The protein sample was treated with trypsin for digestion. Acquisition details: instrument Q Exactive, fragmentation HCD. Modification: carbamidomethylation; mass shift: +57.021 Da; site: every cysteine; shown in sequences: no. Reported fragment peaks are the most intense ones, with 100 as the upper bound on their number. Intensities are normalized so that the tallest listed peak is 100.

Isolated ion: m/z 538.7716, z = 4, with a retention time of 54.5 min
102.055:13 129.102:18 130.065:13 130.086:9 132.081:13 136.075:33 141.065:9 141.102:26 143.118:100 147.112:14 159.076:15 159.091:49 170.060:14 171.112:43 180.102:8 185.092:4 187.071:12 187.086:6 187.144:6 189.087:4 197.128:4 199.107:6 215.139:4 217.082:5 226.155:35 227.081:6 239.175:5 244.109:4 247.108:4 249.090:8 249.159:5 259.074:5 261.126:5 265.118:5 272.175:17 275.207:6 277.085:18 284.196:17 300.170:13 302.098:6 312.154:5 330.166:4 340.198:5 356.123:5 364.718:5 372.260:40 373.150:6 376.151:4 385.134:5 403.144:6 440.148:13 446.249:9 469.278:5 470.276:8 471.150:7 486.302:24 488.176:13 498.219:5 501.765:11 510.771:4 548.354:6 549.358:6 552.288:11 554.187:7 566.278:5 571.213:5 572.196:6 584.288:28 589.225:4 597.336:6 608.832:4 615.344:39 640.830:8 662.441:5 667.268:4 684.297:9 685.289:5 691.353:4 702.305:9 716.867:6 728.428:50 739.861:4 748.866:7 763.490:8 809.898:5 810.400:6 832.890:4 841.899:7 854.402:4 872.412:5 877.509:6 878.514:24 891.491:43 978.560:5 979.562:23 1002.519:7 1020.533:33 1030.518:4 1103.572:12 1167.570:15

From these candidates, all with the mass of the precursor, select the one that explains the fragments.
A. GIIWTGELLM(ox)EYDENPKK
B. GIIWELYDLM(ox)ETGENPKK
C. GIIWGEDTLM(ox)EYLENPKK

Answer: C, GIIWGEDTLM(ox)EYLENPKK. Match counts for b and y ions: 9 for A, 10 for B and 21 for C.

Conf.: secure
Fragment matches:
- y1, 147.112
- y2, 275.207
- y3, 372.260
- y4, 486.302
- y5, 615.344
- y6, 728.428
- y6(2+), 364.718
- y7, 891.491
- y7(2+), 446.249
- y8, 1020.533
- y8(2+), 510.771
- y9, 1167.570
- y9(2+), 584.288
- y10(2+), 640.830
- y11(2+), 691.353
- y12(2+), 748.866
- y14(2+), 841.899
- b2, 171.112
- b3, 284.196
- b4, 470.276
- b8, 872.412
- y1-H2O, 129.102
- y1-NH3, 130.086
- y4-NH3, 469.278
- y5-H2O, 597.336
- y8-H2O, 1002.519
- y8-H2O(2+), 501.765
- y9-CH4SO, 1103.572
- y9-CH4SO(2+), 552.288
- y10-CH4SO(2+), 608.832
- y12-CH4SO(2+), 716.867
- y12-H2O(2+), 739.861
- y14-CH4SO(2+), 809.898
- y14-H2O(2+), 832.890
- b8-H2O, 854.402
- a2, 143.118
- internal GE-CO, 159.076
- internal GE, 187.071
- internal TL-CO, 187.144
- internal DT-CO, 189.087
- internal TL-H2O, 197.128
- internal TL, 215.139
- internal DT, 217.082
- internal PK, 226.155
- internal WG, 244.109
- internal M(ox)E-CO, 249.090
- internal M(ox)E-H2O, 259.074
- internal LM(ox), 261.126
- internal IW-CO, 272.175
- internal M(ox)E, 277.085
- internal IW, 300.170
- internal GED, 302.098
- internal DTL-H2O, 312.154
- internal DTL, 330.166
- internal NPK, 340.198
- internal WGE, 373.150
- internal GEDT, 403.144
- internal M(ox)EY, 440.148
- internal WGED, 488.176
- imm E, 102.055
- imm Y, 136.075
- imm W, 159.091
- y14-CH4SO(2+) iso1, 810.400